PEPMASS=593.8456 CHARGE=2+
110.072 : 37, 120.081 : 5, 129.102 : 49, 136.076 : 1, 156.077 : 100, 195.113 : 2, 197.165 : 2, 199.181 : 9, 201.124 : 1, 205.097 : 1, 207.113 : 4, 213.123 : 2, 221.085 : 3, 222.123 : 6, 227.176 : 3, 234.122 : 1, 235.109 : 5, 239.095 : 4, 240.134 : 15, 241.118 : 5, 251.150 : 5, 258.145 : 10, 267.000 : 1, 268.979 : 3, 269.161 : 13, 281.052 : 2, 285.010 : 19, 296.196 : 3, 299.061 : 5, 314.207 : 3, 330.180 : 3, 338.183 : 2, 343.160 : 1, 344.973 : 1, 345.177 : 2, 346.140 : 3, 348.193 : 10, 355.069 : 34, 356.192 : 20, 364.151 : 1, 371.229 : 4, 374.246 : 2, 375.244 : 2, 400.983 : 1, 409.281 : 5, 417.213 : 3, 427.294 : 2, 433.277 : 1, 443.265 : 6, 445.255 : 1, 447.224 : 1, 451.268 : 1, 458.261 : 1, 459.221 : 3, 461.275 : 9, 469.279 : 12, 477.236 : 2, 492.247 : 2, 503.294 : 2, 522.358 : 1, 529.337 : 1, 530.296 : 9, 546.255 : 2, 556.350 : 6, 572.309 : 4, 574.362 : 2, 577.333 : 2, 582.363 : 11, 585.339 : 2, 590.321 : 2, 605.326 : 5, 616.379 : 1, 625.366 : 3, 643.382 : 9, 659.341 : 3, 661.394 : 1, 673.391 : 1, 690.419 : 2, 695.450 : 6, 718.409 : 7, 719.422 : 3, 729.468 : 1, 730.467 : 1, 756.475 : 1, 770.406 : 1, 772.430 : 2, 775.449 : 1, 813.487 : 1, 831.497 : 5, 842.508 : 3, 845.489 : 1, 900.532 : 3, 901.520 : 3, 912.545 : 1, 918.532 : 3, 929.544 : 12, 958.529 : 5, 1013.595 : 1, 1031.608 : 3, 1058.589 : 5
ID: KESFLLLSLH (0.99)
Precursor error: +0.7 ppm | Intensity explained: 61% | Bond coverage: 9 of 9 | Neutral mass: 1185.677 Da | Order taken from the database: none
Explained peaks:
- y1, 156.077
- y2, 269.161
- y3, 356.192
- y4, 469.279
- y5, 582.363
- y6, 695.450
- y7, 842.508
- y8, 929.544
- y9, 1058.589
- b2, 258.145
- b3, 345.177
- b4, 492.247
- b5, 605.326
- b6, 718.409
- b7, 831.497
- b8, 918.532
- b9, 1031.608
- y2-H2O, 251.150
- y3-H2O, 338.183
- y4-H2O, 451.268
- b2-H2O, 240.134
- b2-NH3, 241.118
- b7-H2O, 813.487
- b8-H2O, 900.532
- b8-NH3, 901.520
- b9-H2O, 1013.595
- a5, 577.333
- a6, 690.419
- p-NH3++, 585.339
- LL-CO internal, 199.181
- LS internal, 201.124
- SF-CO internal, 207.113
- LL internal, 227.176
- SF internal, 235.109
- LLS-H2O internal, 296.196
- LLS internal, 314.207
- SFL-H2O internal, 330.180
- ESF-H2O internal, 346.140
- SFL internal, 348.193
- ESF internal, 364.151
- FLL internal, 374.246
- LLLS internal, 427.294
- SFLL internal, 461.275
- ESFL internal, 477.236
- imm(H), 110.072
- imm(F), 120.081

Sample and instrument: The sample under study is from Homo sapiens. Fragmentation: HCD.